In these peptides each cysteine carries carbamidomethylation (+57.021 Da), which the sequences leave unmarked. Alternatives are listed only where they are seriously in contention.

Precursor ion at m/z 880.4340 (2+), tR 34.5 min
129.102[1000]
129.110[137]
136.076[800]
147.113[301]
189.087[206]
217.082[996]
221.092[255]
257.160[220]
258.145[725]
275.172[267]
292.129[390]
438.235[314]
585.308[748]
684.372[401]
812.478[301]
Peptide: SEIDM[Oxidation]NEIKVFYQK
Confidence: 0.99
Chemical formula: C78H122N18O26S
Monoisotopic mass: 1758.8498 Da
Precursor mass error: +2.0 ppm
Protein: Annexin A1 (Anxa1, P10107)
Position in protein: 304-317
Protein's organism: Mus musculus
Order taken from the database: S1-E2, I3-K9
Marked peaks: 129.10 (y1-H2O); 136.08 (Y immonium); 147.11 (y1); 189.09 (a2); 217.08 (b2); 257.16 (y2-H2O); 258.15 (y2-NH3); 275.17 (y2); 292.13 (int. YQ); 438.24 (y3); 585.31 (y4); 684.37 (y5)

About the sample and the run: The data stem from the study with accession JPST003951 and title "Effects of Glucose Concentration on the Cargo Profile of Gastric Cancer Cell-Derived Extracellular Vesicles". Taxonomy: Mus musculus. The sample: strain: GAN-KP gastric cancer cells; material: extracellular vesicles from conditioned medium. Digestion of the proteins employed trypsin. Analysis was carried out on Q Exactive.